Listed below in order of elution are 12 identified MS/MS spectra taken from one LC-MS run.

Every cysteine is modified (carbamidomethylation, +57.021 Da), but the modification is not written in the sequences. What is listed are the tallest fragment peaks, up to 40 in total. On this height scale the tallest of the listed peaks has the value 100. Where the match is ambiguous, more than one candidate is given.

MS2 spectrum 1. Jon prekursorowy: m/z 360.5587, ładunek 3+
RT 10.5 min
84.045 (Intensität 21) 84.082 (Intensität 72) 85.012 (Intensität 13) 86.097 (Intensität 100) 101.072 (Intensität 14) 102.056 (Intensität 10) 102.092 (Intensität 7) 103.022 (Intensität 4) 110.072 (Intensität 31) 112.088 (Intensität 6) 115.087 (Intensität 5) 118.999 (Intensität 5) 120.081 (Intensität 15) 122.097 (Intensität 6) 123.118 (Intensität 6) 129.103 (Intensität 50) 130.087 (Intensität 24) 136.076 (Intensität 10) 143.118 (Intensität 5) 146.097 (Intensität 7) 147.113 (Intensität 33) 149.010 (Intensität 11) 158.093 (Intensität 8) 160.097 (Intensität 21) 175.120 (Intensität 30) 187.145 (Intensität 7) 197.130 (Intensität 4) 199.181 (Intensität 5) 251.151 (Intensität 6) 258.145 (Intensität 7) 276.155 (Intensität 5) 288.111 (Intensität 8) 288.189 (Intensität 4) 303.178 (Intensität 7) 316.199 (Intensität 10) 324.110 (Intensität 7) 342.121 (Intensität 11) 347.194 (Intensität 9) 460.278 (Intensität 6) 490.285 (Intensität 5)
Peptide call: KLHQIIAEK
Match confidence: 0.99
Explained intensity: 63% | Cleavages seen: 4 of 8 | From protein: Orotidine 5'-phosphate decarboxylase (pyrF, Q1Q1G1) | Protein's organism: Kuenenia stuttgartiensis
Ion assignments: 86.097 -> immonium L/I, 84.082 -> immonium K-NH3, 129.103 -> y1-H2O, 147.113 -> y1, 110.072 -> immonium H, 130.087 -> y1-NH3, 84.045 -> immonium E-H2O, 101.072 -> immonium Q, 102.056 -> immonium E, 347.194 -> y3, 258.145 -> y2-H2O, 460.278 -> y4, 276.155 -> y2, 490.285 -> b4-NH3

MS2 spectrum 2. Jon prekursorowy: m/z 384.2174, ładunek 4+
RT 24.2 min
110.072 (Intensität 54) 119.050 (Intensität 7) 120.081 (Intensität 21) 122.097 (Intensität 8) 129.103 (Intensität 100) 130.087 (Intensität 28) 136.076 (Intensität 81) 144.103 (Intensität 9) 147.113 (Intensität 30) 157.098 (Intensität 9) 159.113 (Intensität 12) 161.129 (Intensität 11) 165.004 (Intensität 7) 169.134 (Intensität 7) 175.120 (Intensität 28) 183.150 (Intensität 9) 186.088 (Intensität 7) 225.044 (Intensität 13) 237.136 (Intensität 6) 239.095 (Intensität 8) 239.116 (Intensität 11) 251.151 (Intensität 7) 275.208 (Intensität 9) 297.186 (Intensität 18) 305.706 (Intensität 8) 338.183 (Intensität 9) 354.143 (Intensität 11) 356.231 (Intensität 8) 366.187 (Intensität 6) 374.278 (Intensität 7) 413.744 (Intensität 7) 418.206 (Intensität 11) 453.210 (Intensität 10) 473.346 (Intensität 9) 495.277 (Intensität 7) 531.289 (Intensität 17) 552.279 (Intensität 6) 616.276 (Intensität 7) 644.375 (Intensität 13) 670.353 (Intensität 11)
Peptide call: MKVSVYDTHVVKK
Match confidence: 0.99
Explained intensity: 58% | Cleavages seen: 8 of 12
Ion assignments: 129.103 -> y1-H2O, 136.076 -> immonium Y, 110.072 -> immonium H, 147.113 -> y1, 130.087 -> y1-NH3, 354.143 -> internal-DTH, 453.210 -> internal-DTHV, 473.346 -> y4, 275.208 -> y2, 338.183 -> internal-THV, 305.706 -> y5++, 356.231 -> y6++, 495.277 -> y8++, 374.278 -> y3, 413.744 -> y7++

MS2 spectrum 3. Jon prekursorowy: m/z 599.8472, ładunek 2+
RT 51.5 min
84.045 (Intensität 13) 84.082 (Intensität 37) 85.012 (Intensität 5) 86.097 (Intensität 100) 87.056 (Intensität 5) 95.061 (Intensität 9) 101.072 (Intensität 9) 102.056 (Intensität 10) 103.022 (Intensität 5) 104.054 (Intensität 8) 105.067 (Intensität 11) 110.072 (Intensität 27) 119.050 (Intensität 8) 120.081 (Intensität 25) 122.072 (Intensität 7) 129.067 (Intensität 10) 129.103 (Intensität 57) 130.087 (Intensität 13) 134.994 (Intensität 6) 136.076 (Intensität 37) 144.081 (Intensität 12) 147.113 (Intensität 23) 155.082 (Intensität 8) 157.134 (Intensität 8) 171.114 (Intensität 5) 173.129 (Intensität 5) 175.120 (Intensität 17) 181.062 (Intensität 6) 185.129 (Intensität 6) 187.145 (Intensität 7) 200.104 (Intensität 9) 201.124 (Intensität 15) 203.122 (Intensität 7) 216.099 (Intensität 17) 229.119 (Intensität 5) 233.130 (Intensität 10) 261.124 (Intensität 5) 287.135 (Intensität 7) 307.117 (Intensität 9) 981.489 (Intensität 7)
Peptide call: GAALNAIQIAEK
Match confidence: 0.90
Explained intensity: 49% | Cleavages seen: 3 of 11 | From protein: Aspartate-semialdehyde dehydrogenase (asd, Q1Q2L9) | Protein's organism: Kuenenia stuttgartiensis
Ion assignments: 86.097 -> immonium L/I, 129.103 -> y1-H2O, 84.082 -> immonium K-NH3, 147.113 -> y1, 130.087 -> y1-NH3, 84.045 -> immonium E-H2O, 102.056 -> immonium E, 129.067 -> b2, 101.072 -> a2, 200.104 -> b3, 87.056 -> immonium N

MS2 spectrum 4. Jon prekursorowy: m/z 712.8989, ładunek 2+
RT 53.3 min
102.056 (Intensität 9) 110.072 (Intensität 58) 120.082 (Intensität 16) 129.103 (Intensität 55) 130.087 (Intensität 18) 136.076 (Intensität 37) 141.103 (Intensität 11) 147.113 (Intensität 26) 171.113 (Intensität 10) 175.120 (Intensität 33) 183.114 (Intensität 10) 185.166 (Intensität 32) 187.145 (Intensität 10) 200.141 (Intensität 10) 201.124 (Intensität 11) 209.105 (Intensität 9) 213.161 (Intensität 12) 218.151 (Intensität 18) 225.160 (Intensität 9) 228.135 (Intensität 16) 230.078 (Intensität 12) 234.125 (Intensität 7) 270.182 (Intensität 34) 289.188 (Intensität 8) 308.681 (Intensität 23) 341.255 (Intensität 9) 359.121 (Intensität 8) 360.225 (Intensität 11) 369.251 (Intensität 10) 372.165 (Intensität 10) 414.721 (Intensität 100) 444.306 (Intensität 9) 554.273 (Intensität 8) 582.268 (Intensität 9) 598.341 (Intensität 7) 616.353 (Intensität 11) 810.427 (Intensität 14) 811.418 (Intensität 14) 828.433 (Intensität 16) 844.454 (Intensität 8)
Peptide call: LGVVIDPDGDRIR
Match confidence: 0.99
Explained intensity: 34% | Cleavages seen: 7 of 12 | From protein: Putative phosphoglucomutase (pgm, A0A6G7GY81) | Protein's organism: Kuenenia stuttgartiensis
Ion assignments: 414.721 -> y7++, 270.182 -> b3, 175.120 -> y1, 828.433 -> y7, 810.427 -> y7-H2O, 616.353 -> y5, 369.251 -> b4, 171.113 -> b2, 341.255 -> a4, 444.306 -> y3, 598.341 -> y5-H2O

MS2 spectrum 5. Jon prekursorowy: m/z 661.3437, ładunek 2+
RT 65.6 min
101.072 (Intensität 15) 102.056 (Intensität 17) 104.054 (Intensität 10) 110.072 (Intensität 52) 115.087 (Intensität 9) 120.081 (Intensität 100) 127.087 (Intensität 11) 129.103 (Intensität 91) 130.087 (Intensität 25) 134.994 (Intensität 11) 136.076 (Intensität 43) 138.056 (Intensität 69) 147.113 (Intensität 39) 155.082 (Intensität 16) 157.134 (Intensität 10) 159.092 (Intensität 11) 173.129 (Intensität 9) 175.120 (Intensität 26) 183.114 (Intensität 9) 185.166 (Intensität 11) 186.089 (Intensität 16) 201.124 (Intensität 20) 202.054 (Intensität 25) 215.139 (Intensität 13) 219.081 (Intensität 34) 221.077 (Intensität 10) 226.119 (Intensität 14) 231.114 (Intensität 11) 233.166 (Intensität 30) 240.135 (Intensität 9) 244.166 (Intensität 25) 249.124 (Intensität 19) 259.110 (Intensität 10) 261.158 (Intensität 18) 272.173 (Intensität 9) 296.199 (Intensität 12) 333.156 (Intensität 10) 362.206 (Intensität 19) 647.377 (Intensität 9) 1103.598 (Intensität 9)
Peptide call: AM[+15.9949]LDDIATLTGGK
Match confidence: 0.90
Explained intensity: 30% | Cleavages seen: 5 of 12
Ion assignments: 129.103 -> y1-H2O, 147.113 -> y1, 219.081 -> b2, 130.087 -> y1-NH3, 362.206 -> y4, 261.158 -> y3, 155.082 -> b2-CH4SO, 104.054 -> immonium M, 1103.598 -> y11, 647.377 -> y7

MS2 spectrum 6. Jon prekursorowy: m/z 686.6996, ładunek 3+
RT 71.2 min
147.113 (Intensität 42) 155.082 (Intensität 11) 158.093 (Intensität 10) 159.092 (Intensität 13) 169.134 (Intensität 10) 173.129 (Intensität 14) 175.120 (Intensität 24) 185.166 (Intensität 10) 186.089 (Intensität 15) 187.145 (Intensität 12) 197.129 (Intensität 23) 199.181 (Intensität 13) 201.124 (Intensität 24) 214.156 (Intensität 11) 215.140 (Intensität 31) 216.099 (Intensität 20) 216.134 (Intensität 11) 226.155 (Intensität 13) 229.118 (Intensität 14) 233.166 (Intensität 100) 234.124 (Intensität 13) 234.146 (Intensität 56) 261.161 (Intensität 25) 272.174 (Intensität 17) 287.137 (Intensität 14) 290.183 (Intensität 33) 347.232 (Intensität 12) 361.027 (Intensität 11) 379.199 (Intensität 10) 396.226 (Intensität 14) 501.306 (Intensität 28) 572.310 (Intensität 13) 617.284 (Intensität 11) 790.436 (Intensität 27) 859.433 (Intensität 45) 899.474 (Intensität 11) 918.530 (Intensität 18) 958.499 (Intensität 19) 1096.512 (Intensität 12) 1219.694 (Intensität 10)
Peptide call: FLTNAEYSTIKGDSALISK
Match confidence: 0.90
Explained intensity: 40% | Cleavages seen: 7 of 18
Ion assignments: 233.166 -> a2, 234.146 -> y2, 147.113 -> y1, 790.436 -> y8, 261.161 -> b2, 918.530 -> y9, 287.137 -> internal-TNA, 347.232 -> y3, 899.474 -> y17++, 216.134 -> y2-H2O, 1219.694 -> y12

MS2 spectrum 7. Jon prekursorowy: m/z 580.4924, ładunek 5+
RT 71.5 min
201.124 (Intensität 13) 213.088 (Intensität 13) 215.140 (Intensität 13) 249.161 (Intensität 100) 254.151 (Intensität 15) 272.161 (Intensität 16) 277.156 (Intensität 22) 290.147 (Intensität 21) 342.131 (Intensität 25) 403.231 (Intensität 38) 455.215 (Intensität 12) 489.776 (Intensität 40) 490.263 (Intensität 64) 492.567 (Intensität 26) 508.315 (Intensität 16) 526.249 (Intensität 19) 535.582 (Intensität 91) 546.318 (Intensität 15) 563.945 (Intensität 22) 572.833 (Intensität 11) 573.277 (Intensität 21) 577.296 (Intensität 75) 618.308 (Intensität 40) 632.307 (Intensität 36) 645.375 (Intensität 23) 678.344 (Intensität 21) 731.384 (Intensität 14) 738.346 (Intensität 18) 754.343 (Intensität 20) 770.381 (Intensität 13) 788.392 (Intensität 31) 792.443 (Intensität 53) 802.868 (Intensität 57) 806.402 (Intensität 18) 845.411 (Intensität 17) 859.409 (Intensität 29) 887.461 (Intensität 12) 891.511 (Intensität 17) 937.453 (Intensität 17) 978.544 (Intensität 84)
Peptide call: YLPPFRHEGFTGHPDEIVGATSSLDR
Match confidence: 0.90
Explained intensity: 37% | Cleavages seen: 8 of 25
Ion assignments: 249.161 -> a2, 577.296 -> y5, 490.263 -> y4, 403.231 -> y3, 788.392 -> y8-H2O, 342.131 -> internal-PDE, 277.156 -> b2, 678.344 -> y6, 290.147 -> y2, 806.402 -> y8, 770.381 -> b13++, 455.215 -> internal-PDEI, 887.461 -> y9-H2O

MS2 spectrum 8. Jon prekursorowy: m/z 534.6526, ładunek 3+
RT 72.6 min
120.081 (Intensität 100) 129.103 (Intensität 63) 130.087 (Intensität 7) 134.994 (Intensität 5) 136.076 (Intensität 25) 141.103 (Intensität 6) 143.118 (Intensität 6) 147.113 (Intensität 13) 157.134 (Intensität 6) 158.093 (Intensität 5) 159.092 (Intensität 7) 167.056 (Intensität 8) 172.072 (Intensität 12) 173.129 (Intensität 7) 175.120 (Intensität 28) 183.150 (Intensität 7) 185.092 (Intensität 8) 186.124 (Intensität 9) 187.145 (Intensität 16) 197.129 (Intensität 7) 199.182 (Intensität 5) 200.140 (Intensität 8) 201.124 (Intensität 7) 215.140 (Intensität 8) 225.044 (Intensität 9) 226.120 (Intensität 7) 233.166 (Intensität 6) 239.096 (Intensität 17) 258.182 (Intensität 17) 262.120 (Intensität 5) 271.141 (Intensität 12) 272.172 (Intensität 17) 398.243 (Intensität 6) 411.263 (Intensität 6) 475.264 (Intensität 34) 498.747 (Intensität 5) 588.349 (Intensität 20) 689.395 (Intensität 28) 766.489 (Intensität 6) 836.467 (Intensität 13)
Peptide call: LKAGLPSVFTISNVR
Match confidence: 0.90
Explained intensity: 52% | Cleavages seen: 5 of 14 | From protein: Exported protein (KsCSTR_27380, Q1Q0L0) | Protein's organism: Kuenenia stuttgartiensis
Ion assignments: 120.081 -> immonium F, 475.264 -> y4, 689.395 -> y6, 175.120 -> y1, 588.349 -> y5, 187.145 -> internal-TI-CO, 836.467 -> y7, 215.140 -> internal-TI, 200.140 -> internal-KA, 185.092 -> internal-PS, 201.124 -> internal-IS, 197.129 -> internal-TI-H2O, 173.129 -> internal-IS-CO, 233.166 -> b5-H2O++, 766.489 -> b8, 158.093 -> y1-NH3

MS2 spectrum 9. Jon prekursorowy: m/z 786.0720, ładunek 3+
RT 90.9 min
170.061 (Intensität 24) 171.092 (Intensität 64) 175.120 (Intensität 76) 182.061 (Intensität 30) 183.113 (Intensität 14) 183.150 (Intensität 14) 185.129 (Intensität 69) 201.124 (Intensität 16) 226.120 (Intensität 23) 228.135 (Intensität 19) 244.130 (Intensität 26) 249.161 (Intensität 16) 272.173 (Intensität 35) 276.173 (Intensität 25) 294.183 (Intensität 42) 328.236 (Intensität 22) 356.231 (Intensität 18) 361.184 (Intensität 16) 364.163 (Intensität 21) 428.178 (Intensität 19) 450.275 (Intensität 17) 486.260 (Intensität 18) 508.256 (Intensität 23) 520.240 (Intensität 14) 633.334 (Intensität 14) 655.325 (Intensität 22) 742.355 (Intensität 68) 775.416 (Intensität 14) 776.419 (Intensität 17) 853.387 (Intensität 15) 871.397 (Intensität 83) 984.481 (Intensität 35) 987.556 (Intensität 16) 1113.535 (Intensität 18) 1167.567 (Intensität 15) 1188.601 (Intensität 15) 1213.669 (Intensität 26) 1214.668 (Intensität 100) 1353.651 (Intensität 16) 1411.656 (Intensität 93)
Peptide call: AIIDKEFKPSNEIESFFADR
Match confidence: 0.99
Explained intensity: 50% | Cleavages seen: 10 of 19
Ion assignments: 1411.656 -> y12, 871.397 -> y7, 175.120 -> y1, 185.129 -> b2, 742.355 -> y6, 984.481 -> y8, 244.130 -> internal-DK, 276.173 -> internal-FK, 508.256 -> y4, 655.325 -> y5, 428.178 -> internal-PSNE, 1113.535 -> y9, 486.260 -> internal-IDKE, 361.184 -> y3, 853.387 -> y7-H2O, 520.240 -> internal-DKEF

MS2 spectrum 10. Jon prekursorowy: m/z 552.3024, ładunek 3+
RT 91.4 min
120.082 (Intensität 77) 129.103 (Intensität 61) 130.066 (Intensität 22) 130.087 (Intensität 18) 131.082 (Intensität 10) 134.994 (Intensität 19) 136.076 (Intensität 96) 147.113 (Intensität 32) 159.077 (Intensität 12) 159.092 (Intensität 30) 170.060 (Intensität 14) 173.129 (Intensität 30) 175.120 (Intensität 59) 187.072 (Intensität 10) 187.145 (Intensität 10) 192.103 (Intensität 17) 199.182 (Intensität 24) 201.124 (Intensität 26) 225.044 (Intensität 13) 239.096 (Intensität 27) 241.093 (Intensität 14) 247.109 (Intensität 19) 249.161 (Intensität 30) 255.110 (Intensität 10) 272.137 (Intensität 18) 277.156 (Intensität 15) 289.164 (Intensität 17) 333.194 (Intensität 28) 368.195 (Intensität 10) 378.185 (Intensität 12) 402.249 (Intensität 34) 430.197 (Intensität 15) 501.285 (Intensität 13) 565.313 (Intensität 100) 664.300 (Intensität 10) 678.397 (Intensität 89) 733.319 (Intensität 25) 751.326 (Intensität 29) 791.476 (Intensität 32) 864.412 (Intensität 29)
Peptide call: KDADYASILLYLNR
Match confidence: 0.99
Explained intensity: 59% | Cleavages seen: 9 of 13
Ion assignments: 565.313 -> y4, 136.076 -> immonium Y, 678.397 -> y5, 175.120 -> y1, 402.249 -> y3, 791.476 -> y6, 173.129 -> internal-SI-CO, 249.161 -> internal-LY-CO, 864.412 -> b8, 751.326 -> b7, 201.124 -> internal-SI, 733.319 -> b7-H2O, 272.137 -> y2-NH3, 289.164 -> y2, 277.156 -> internal-LY, 430.197 -> b4, 159.077 -> internal-AS, 131.082 -> internal-AS-CO, 187.072 -> internal-DA, 664.300 -> b6

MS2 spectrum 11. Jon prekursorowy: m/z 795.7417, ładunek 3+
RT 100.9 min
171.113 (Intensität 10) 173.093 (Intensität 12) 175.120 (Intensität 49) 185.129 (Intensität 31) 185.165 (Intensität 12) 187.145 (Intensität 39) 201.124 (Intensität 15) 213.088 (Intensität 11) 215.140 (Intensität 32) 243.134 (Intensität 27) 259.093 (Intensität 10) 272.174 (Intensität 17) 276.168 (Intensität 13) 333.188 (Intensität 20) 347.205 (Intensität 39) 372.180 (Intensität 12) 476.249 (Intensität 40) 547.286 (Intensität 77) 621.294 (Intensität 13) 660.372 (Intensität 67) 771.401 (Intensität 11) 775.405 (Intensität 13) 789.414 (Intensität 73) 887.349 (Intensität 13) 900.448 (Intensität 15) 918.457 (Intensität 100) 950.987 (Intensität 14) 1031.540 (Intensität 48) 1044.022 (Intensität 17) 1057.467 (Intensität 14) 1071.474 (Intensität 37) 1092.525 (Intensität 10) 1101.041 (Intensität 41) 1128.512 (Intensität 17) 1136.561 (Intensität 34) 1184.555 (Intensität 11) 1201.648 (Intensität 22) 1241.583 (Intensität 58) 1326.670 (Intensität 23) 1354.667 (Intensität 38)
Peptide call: IANGEGEREDIGLLEELAEATR
Match confidence: 0.99
Explained intensity: 85% | Cleavages seen: 16 of 21
Ion assignments: 918.457 -> y8, 547.286 -> y5, 789.414 -> y7, 660.372 -> y6, 1241.583 -> b12, 175.120 -> y1, 1031.540 -> y9, 1101.041 -> y20++, 476.249 -> y4, 347.205 -> y3, 1354.667 -> b13, 1071.474 -> b10, 1136.561 -> y21++, 215.140 -> internal-LE-CO, 185.129 -> b2, 243.134 -> internal-LE, 1326.670 -> a13, 1201.648 -> y11, 1044.022 -> y19++, 900.448 -> y8-H2O, 950.987 -> y17++, 621.294 -> b12++, 276.168 -> y2, 372.180 -> internal-LEE, 173.093 -> internal-AT, 1184.555 -> b11, 771.401 -> y7-H2O, 171.113 -> internal-IG, 1092.525 -> y20-NH3++, 259.093 -> internal-EE

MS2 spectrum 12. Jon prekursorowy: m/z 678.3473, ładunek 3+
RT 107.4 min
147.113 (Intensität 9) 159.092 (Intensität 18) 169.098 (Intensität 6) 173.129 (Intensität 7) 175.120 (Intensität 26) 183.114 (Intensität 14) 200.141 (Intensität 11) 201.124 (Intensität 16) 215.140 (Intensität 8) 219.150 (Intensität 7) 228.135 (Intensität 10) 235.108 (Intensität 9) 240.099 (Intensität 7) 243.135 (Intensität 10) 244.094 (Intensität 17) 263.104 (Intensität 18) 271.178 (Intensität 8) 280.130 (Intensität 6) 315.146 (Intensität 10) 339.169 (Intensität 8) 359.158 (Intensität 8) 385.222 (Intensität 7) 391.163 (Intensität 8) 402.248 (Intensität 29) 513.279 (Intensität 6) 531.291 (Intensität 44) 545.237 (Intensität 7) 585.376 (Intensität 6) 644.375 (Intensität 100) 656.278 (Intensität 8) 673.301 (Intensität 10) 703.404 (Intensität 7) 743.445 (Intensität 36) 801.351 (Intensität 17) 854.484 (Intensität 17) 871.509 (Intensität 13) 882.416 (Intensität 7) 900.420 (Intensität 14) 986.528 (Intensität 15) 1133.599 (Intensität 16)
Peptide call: VGSDWQQVFDQVLENLR
Match confidence: 0.99
Explained intensity: 83% | Cleavages seen: 12 of 16 | From protein: Putative bacteriochlorophyllide d C-12(1)-methyltransferase (KsCSTR_20980, Q1Q2X1) | Protein's organism: Kuenenia stuttgartiensis
Ion assignments: 644.375 -> y5, 531.291 -> y4, 743.445 -> y6, 402.248 -> y3, 175.120 -> y1, 263.104 -> internal-FD, 159.092 -> immonium W, 244.094 -> internal-DQ, 854.484 -> y7-NH3, 801.351 -> b7, 1133.599 -> y9, 986.528 -> y8, 900.420 -> b8, 871.509 -> y7, 200.141 -> internal-QV-CO, 228.135 -> internal-QV, 673.301 -> b6, 243.135 -> internal-LE, 315.146 -> internal-WQ, 235.108 -> internal-FD-CO, 215.140 -> internal-LE-CO, 391.163 -> internal-FDQ, 359.158 -> b4, 271.178 -> y2-NH3, 882.416 -> b8-H2O, 385.222 -> y3-NH3, 545.237 -> b5, 513.279 -> y4-H2O

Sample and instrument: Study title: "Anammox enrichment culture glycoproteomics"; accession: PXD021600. The study covers Candidatus Kuenenia stuttgartensis and Candidatus Brocadia sapporoensis. Bead-beating lysis, TCA precipitation, reduction/alkylation, trypsin digestion, HLB desalting, optional ZIC glycopeptide enrichment or in-gel digestion; nanoLC C18 on Q Exactive Plus, DDA top10 (MS2 17K or 140K resolution). Sample details: material: enrichment culture biomass. The proteins had been digested by trypsin. How were the ions fragmented? By HCD.